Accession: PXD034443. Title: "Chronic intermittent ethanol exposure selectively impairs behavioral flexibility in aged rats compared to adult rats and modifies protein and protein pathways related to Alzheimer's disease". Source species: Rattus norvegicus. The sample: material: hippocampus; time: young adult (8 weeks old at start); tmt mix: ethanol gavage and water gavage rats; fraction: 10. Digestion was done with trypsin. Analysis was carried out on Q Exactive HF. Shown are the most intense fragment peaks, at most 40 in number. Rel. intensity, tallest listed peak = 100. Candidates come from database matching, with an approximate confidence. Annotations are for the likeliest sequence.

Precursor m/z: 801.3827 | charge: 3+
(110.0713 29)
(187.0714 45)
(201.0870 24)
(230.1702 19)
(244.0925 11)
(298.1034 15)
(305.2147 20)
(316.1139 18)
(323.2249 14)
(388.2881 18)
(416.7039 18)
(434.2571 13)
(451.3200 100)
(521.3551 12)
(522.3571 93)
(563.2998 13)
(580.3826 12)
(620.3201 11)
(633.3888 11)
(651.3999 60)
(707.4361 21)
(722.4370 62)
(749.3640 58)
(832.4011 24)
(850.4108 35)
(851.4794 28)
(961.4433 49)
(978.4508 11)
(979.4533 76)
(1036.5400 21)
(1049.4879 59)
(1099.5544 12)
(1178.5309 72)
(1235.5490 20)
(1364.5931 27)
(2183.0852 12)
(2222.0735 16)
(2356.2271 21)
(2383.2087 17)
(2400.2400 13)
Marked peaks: 451.3200 -> y1 +K[TMTpro]; 522.3571 -> y2 +A; 651.3999 -> y3 +E; 722.4370 -> y4 +A; 851.4794 -> y5 +E; 434.2571 -> b1 +[TMTpro]-E; 563.2998 -> b2 +E; 620.3201 -> b3 +G; 749.3640 -> b4 +E; 850.4108 -> b5 +T; 979.4533 -> b6 +E; 633.3888 -> y3-H2O; 832.4011 -> b5-H2O; 961.4433 -> b6-H2O; 187.0714 -> internal EG; 201.0870 -> internal EA; 244.0925 -> internal GEG; 298.1034 -> internal EGE-H2O; 316.1139 -> internal EGE; 305.2147 -> tag ion
Best hit: [TMTpro]-EEGETEAEGEGEEAEAK[TMTpro] (99%)
Modifications: a TMTpro tag on the N-terminus and a TMTpro tag on K17 | Elemental formula: C86[13C]14H158N20[15N]4O43 | Calculated mass: 2401.1266 Da | Share of listed intensity explained: 63% | Bonds covered: 11 of 16 | Source protein: Neurofilament medium polypeptide (Nefm, P12839) | Residues: 560-576